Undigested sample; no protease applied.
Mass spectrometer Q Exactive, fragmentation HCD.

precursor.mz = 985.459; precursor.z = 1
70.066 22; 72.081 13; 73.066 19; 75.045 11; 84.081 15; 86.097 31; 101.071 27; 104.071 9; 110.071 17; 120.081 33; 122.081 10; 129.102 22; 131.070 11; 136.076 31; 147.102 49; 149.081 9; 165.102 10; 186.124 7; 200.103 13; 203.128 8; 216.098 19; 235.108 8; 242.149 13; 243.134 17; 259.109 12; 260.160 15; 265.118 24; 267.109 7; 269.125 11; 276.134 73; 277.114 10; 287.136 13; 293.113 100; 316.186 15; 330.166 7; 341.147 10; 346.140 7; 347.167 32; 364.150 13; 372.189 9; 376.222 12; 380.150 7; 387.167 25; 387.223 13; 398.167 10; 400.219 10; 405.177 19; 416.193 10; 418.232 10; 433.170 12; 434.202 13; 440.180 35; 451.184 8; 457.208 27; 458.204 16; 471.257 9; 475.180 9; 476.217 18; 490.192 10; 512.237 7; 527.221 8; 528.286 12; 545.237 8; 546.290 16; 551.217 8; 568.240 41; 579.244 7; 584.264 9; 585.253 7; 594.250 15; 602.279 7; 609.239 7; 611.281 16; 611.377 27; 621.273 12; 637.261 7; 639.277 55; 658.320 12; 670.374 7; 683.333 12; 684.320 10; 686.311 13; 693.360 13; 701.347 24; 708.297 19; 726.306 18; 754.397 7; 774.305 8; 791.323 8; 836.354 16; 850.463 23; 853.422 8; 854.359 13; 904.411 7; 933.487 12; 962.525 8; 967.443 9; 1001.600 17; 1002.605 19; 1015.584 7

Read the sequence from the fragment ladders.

The 1+ precursor at m/z 985.459 corresponds to a neutral mass of 984.452 Da.

The y ions, taken from the C-terminus, build up from water plus a proton (19.018):
y2 260.160: +241.142 = tentatively L/I + Q, order unknown
y4 418.232: +158.072 = tentatively A + S, or G + T, order unknown
y5 546.290: +128.058 = Q
y6 693.360: +147.070 = F
The whole peptide (MH+) lies 292.10 above the last y ion, matching tentatively E + Y, order unknown

b ladder as read from the N-terminus, with a proton (1.007) as the base:
b2 293.113: +292.106 = tentatively E + Y, order unknown
b3 440.180: +147.067 = F
b4 568.240: +128.060 = Q
b5 639.277: +71.037 = A
b6 726.306: +87.029 = S
b7 854.359: +128.053 = Q
What is left from the last b ion to MH+ less water: 113.09 = L/I

These singly charged ions give only part of the sequence: <292.106>FQASQL. Leu and Ile weigh the same, so both are written L.

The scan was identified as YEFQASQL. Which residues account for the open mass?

- YE: calculated 292.106, observed 292.106
Whole peptide: calculated 984.455 Da, measured 984.452.

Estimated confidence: 99%
Annotated peaks:
86.097 imm L/I
101.071 imm Q
120.081 imm F
136.076 imm Y
242.149 y2-H2O
260.160 y2
265.118 a2
269.125 int QAS-H2O
287.136 int QAS
293.113 b2
387.167 int EFQ-H2O
400.219 y4-H2O
405.177 int EFQ
418.232 y4
434.202 int FQAS
440.180 b3
476.217 int EFQA
528.286 y5-H2O
546.290 y5
551.217 b4-NH3
568.240 b4
611.281 a5
621.273 b5-H2O
639.277 b5
693.360 y6
708.297 b6-H2O
726.306 b6
836.354 b7-H2O
854.359 b7
967.443 p-H2O